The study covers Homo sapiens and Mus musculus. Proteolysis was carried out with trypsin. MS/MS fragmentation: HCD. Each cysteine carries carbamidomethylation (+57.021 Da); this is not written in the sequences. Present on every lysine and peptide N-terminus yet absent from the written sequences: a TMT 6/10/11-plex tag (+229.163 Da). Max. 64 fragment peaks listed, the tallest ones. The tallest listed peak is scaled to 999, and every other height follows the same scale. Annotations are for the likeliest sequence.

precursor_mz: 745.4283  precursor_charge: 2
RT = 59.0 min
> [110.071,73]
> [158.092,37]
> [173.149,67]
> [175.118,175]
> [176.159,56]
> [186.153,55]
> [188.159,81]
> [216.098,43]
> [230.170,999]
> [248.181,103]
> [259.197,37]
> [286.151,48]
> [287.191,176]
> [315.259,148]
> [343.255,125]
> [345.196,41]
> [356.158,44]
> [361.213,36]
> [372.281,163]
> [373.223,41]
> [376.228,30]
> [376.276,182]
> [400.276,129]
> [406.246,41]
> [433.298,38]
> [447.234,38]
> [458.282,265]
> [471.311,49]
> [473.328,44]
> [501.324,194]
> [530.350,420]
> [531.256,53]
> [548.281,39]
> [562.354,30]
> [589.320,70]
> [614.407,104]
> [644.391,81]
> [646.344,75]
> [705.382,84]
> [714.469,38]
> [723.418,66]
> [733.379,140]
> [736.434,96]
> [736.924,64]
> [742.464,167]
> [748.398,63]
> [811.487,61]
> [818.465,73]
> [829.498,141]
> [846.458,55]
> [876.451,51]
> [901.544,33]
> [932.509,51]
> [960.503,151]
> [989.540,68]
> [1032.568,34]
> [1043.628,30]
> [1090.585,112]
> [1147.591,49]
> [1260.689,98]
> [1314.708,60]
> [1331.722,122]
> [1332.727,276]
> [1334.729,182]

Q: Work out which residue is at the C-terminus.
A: Arginine [R].

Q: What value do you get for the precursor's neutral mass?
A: It is 1488.842 Da, since (m/z − 1.00728) × 2 gives that value.

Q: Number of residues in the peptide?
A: It has 12 residues.

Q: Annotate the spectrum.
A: 175.118 -> y1 +R | 447.234 -> y4 +GSQ | 548.281 -> y5 +T | 748.398 -> y7 +SI | 876.451 -> y8 +Q | 989.540 -> y9 +L | 1090.585 -> y10 +T | 287.191 -> b1 +G | 400.276 -> b2 +I | 501.324 -> b3 +T | 614.407 -> b4 +L | 742.464 -> b5 +Q | 829.498 -> b6 +S | 1043.628 -> b8 +IT | 158.092 -> y1-NH3 | 286.151 -> y2-NH3 | 531.256 -> y5-NH3 | 811.487 -> b6-H2O | 259.197 -> a1 | 372.281 -> a2 | 473.328 -> a3 | 714.469 -> a5 | 736.434 -> precursor-H2O²⁺ | 736.924 -> precursor-NH3²⁺ | 230.170 -> whole tag

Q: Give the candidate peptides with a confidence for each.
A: GITLQSITGSQR - 0.99

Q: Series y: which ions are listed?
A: y1, y4, y5, y7, y8, y9 and y10.

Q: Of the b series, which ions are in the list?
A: b1, b2, b3, b4, b5, b6 and b8.